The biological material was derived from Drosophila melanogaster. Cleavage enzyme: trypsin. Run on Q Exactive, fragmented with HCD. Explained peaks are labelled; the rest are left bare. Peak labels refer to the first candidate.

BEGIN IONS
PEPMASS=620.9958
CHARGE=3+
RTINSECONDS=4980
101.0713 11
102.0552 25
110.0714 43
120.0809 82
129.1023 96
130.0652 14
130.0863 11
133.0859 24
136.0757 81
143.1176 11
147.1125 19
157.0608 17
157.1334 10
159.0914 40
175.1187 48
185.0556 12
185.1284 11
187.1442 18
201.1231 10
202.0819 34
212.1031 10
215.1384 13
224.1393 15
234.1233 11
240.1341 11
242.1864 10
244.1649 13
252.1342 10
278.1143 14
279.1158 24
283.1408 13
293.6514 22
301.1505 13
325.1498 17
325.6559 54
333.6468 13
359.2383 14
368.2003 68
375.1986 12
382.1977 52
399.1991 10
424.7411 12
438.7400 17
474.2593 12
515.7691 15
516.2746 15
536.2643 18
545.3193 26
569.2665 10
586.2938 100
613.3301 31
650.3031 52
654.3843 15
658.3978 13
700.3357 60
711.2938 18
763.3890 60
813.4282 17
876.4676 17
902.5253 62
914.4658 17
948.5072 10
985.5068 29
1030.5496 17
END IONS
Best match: unknown